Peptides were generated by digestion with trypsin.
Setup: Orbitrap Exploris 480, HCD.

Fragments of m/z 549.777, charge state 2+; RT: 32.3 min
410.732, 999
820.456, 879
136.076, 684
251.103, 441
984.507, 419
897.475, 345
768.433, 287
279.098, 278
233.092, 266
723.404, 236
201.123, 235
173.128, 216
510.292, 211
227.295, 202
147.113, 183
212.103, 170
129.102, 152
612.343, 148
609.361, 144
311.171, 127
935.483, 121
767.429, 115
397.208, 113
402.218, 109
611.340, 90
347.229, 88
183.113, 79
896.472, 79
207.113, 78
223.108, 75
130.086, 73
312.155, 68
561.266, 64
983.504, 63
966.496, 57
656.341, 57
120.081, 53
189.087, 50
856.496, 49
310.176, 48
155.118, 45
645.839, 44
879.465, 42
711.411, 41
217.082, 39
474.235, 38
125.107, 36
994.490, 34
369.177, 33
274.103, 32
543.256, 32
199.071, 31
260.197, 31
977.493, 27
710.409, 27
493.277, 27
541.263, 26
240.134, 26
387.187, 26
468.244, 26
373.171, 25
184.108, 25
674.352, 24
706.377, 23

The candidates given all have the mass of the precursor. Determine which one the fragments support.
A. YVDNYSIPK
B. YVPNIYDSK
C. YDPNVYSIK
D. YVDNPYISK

The answer is C. b and y ions matched in the spectrum: 3 for A, 4 for B, 11 for C and 5 for D.

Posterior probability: 99%
Peak identities:
y1-H2O: 129.10
y1-NH3: 130.09
Imm-Y: 136.08
y1: 147.11
int. PN-CO: 184.11
int. PN: 212.10
a2: 251.10
y2: 260.20
b2: 279.10
int. PNV: 311.17
y3: 347.23
y7-NH3++: 402.22
y7++: 410.73
y8++: 468.24
int. PNVY: 474.24
y4: 510.29
p-NH3++: 541.26
int. PNVYS: 561.27
y5: 609.36
int. PNVYSI: 674.35
y6-NH3: 706.38
y6: 723.40
y7: 820.46
y8: 935.48
Probable second peptide in the scan: LSEGVTISYK (2+, m/z 548.80): b2 201.12, y2 310.18, b4 387.19, y3 397.21, y5 611.34, y6 710.41, y7 767.43, y8 896.47, y9 983.50